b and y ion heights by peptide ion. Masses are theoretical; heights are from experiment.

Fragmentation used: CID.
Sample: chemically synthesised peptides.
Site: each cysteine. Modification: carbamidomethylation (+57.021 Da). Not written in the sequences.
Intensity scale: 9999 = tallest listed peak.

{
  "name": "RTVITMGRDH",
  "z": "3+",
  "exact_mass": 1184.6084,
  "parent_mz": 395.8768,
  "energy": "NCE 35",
  "mass_to_charge": [136.055, 156.077, 235.658, 242.617, 271.104, 286.182, 308.137, 351.702, 357.224, 358.661, 380.213, 415.203, 427.205, 458.263, 470.309, 484.226, 515.261, 515.777, 571.356, 615.267, 716.314],
  "height": [889, 1555, 222, 666, 666, 1333, 6000, 222, 4665, 4665, 3332, 444, 444, 666, 6889, 9999, 1999, 6220, 4887, 7333, 2221],
  "label": ["y2^2", "y1", "b4^2", "y4^2", "y2", "b5^2", "y5^2", "b6^2", "b3", "y6^2", "b7^2", "y7^2", "y3", "b8^2", "b4", "y4", "y9^2", "b9^2", "b5", "y5", "y6"]
}

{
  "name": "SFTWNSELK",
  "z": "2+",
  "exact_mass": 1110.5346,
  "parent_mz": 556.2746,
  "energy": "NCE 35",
  "mass_to_charge": [235.108, 260.197, 336.155, 439.224, 476.271, 512.759, 590.314, 776.394, 877.441, 965.436],
  "height": [1999, 571, 857, 2856, 857, 286, 1714, 3142, 9999, 286],
  "label": ["b2", "y2", "b3", "y7^2", "y4", "y8^2", "y5", "y6", "y7", "b8"]
}

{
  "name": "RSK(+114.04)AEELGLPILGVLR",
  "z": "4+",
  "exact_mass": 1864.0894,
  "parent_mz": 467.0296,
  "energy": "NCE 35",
  "mass_to_charge": [222.650, 279.161, 288.203, 384.261, 387.271, 399.219, 436.914, 444.293, 474.609, 493.257, 526.638, 541.326, 549.799, 557.377, 598.325, 654.898, 711.409, 739.920],
  "height": [100, 1000, 400, 300, 500, 1000, 200, 3899, 600, 400, 200, 100, 2099, 1600, 2300, 9999, 500, 200],
  "label": ["y4^2", "b4^2", "y2", "y7^2", "y3", "b10^3", "b11^3", "y4", "b12^3", "b8^2", "b14^3", "y14^3", "b9^2", "y5", "b10^2", "y12^2", "b12^2", "b13^2"]
}

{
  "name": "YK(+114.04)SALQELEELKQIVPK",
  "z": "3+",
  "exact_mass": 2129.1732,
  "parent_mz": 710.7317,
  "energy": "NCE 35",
  "mass_to_charge": [244.166, 247.124, 292.692, 339.184, 343.234, 356.739, 403.214, 406.208, 413.281, 456.318, 467.735, 477.803, 493.241, 524.277, 542.324, 564.278, 584.377, 588.798, 598.866, 653.320, 663.387, 677.362, 727.417, 773.909, 783.959, 805.420, 819.477, 825.556, 837.938, 862.993, 894.481, 934.463, 944.015, 954.598, 984.062, 992.541, 1047.547, 1083.641, 1176.589, 1196.725, 1305.632, 1325.767, 1418.716],
  "height": [3798, 100, 200, 100, 800, 200, 200, 2300, 400, 300, 200, 200, 700, 200, 300, 500, 1200, 300, 800, 700, 500, 1100, 300, 300, 1300, 900, 1300, 700, 800, 9999, 1200, 1600, 4599, 800, 600, 400, 500, 1000, 500, 200, 500, 200, 600],
  "label": ["y2", "b3^2", "y5^2", "b5^2", "y3", "y6^2", "b6^2", "b2", "y7^2", "y4", "b7^2", "y8^2", "b3", "b8^2", "y9^2", "b4", "y5", "b9^2", "y10^2", "b10^2", "y11^2", "b5", "y12^2", "b12^2", "y13^2", "b6", "y14^2", "y7", "b13^2", "y15^2", "b14^2", "b7", "b15^2", "y8", "y16^2", "b16^2", "b8", "y9", "b9", "y10", "b10", "y11", "b11"]
}

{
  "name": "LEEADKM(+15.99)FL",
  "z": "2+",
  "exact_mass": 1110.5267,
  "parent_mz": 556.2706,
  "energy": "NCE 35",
  "mass_to_charge": [243.134, 279.170, 343.671, 372.177, 417.189, 426.206, 435.207, 443.214, 490.723, 499.729, 669.328, 686.336, 740.365, 833.371, 869.407, 980.439, 998.450],
  "height": [5497, 2300, 100, 1600, 900, 1800, 400, 1100, 6401, 1100, 2600, 1000, 3999, 4699, 9999, 3100, 800],
  "label": ["b2", "y2", "b6^2", "b3", "b7^2", "y3", "y7^2", "b4", "b8^2", "y8^2", "y5", "b6", "y6", "b7", "y7", "b8", "y8"]
}